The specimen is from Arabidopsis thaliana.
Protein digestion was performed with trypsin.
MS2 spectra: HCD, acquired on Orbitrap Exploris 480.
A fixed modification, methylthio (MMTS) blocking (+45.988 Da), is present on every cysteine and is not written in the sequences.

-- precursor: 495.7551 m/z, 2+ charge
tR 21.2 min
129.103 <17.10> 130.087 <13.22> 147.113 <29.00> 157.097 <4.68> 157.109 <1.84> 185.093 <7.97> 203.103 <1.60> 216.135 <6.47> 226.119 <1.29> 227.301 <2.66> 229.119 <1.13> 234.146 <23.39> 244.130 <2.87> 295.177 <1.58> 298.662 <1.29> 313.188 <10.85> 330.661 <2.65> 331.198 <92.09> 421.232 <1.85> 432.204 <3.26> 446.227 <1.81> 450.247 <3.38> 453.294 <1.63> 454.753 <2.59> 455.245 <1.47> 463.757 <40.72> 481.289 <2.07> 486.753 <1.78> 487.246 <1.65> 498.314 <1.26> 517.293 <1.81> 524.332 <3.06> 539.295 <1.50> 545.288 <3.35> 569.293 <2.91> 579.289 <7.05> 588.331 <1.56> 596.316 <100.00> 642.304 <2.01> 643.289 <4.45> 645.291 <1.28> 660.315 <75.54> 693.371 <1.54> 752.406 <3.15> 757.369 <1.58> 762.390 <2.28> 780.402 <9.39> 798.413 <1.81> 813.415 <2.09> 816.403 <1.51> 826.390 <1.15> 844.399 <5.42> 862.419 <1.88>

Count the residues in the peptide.
It has 8 residues.

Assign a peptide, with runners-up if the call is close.
RM[Oxidation]QLDPSK (confident, 99%)

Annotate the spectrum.
596.316  b5-CH4SO
331.198  y3
660.315  b5
463.757  precursor-CH4SO^2
147.113  y1
234.146  y2
129.103  y1-H2O
130.087  y1-NH3
313.188  y3-H2O
780.402  b7-CH4SO
185.093  int. PS
216.135  y2-H2O
844.399  b7
157.097  int. PS-CO
643.289  b5-NH3
545.288  b4
432.204  b3
330.661  b5^2
481.289  b4-CH4SO
642.304  b5-H2O
446.227  y4
517.293  a4
486.753  precursor-H2O^2
487.246  precursor-NH3^2
757.369  b6
693.371  b6-CH4SO
816.403  a7
826.390  b7-H2O
229.119  int. LD

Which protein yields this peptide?
Autophagy-related protein 8h (ATG8H, Q8S925), residues 70 to 77 (other genes whose proteins hold it: 1).

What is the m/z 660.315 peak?
Ion b5 is the peak at m/z 660.315: the first 5 residues (RMQLD), charge 1+.

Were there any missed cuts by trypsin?
The count is 1, after R1.

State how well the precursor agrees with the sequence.
Calculation gives m/z 495.7555, hence an error of -0.8 ppm.